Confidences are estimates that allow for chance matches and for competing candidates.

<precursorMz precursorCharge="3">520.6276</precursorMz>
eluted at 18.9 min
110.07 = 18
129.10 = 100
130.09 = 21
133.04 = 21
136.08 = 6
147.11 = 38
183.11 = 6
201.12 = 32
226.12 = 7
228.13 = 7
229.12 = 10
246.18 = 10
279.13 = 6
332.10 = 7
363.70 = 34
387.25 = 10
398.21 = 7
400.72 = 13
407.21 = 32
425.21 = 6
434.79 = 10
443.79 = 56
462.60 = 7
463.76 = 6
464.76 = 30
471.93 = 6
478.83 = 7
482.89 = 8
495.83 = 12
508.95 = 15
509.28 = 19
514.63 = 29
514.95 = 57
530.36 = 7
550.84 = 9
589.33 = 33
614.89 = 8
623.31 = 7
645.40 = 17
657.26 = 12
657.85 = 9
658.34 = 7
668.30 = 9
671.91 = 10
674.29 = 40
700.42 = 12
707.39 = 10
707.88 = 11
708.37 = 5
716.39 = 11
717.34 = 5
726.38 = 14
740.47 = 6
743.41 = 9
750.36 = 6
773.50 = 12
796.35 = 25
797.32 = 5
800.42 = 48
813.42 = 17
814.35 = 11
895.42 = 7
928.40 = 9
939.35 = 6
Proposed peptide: C(cam)GNKVDIKDRKVK, probability 99%
PTMs: carbamidomethylation on C1
Precursor error: -0.2 ppm
Bond coverage: 9 of 12
Species: Homo sapiens
Neutral mass: 1558.861 Da
Ion assignments: 129.10 (y1-H2O), 130.09 (y1-NH3), 133.04 (a1), 147.11 (y1), 246.18 (y2), 332.10 (b3), 387.25 (y6(2+)), 434.79 (y7-H2O(2+)), 443.79 (y7(2+)), 514.63 (precursor-H2O(3+)), 514.95 (precursor-NH3(3+)), 550.84 (y9(2+)), 614.89 (y10(2+)), 645.40 (y5), 657.26 (b6-NH3), 657.85 (b11(2+)), 671.91 (y11(2+)), 674.29 (b6), 700.42 (y12(2+)), 707.39 (b12(2+)), 707.88 (b12(2+) 13C), 773.50 (y6)
Likely interfering peptide: DLSHGSAQVK/2 at m/z 521.27, with 229.12 (b2), 589.33 (y6), 668.30 (b7), 796.35 (b8), 813.42 (y8), 895.42 (b9)

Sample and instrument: Sample species: Homo sapiens. Note that fragmentation was by HCD.